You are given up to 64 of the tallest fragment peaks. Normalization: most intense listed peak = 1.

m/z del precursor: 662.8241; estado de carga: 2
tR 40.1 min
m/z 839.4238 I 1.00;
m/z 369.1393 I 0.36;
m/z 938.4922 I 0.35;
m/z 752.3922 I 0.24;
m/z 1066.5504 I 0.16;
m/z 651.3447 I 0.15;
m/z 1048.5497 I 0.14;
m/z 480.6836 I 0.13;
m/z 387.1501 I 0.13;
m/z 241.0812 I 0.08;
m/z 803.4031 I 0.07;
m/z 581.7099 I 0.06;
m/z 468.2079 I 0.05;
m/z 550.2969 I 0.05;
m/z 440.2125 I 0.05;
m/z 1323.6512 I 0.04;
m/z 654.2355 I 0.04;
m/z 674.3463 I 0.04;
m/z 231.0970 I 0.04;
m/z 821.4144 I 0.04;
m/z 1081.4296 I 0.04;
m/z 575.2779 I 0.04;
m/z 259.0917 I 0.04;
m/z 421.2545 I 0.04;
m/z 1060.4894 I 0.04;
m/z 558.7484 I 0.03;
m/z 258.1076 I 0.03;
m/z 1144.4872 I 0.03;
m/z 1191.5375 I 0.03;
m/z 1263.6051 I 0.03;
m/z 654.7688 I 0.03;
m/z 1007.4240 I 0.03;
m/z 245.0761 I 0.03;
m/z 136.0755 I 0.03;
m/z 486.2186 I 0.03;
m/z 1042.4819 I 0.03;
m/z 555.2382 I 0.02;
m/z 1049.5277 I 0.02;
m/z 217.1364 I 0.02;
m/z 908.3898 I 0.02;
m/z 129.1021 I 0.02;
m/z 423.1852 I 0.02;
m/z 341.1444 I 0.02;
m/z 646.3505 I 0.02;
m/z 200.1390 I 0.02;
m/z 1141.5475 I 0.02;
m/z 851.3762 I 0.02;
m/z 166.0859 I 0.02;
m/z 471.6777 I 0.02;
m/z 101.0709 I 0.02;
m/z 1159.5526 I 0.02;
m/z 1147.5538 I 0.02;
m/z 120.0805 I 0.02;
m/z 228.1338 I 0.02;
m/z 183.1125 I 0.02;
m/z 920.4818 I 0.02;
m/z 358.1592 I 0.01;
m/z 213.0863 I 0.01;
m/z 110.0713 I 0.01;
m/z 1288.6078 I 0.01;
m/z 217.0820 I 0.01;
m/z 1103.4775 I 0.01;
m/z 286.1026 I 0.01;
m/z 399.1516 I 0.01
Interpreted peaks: y1 = 166.09; y3 = 421.25; y4 = 550.30; y5 = 651.34; y6 = 752.39; y7 = 839.42; y8 = 938.49; y9 = 1066.55; b2 = 259.09; b3 = 387.15; b4 = 486.22; b9 = 1060.49; b10 = 1159.55; y7-H2O = 821.41; y8-H2O = 920.48; y9-H2O = 1048.55; y9-NH3 = 1049.53; b2-H2O = 241.08; b3-H2O = 369.14; b4-H2O = 468.21; b5-H2O = 555.24; b9-H2O = 1042.48; b10-H2O = 1141.55; a2 = 231.10; QV-CO internal = 200.14; QV internal = 228.13; EQ internal = 258.11; immonium Q = 101.07; immonium F = 120.08
Peptide call: EEQVSTTERVF (very high)
Modified residues: none | Formula: C56H89N15O22 | Monoisotopic mass: 1323.6307 Da | Precursor error: +2.3 ppm | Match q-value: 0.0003 | Protein: Cullin-4A (CUL4A, Q13619) | Protein's organism: Homo sapiens | Measured neutral mass: 1323.634 Da | Order taken from the database: none
Probably mixed in: MLDDFRDNHY (2+), giving y6 = 851.38; b8 = 1007.42; y8 = 1081.43; b9 = 1144.49

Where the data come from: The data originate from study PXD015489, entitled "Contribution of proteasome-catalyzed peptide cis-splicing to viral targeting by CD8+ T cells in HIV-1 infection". Species sampled: Homo sapiens. The study asks whether proteasome-catalyzed peptide cis-splicing generates HLA class I-bound HIV-1 epitopes on infected cells. HLA-I peptides were immunoprecipitated from HIV-1-infected and uninfected human cell lines (C8166 T cells and CD4.221 single HLA allele transfectants) and sequenced de novo by LC-MS/MS to find spliced viral peptides. Conditions of this sample: strain: C8166; material: T cell line cells; treatment: uninfected; extract: HLA class I-bound peptides (W6/32 immunoprecipitation). Protease: none. The measurements were made on Orbitrap Fusion Lumos.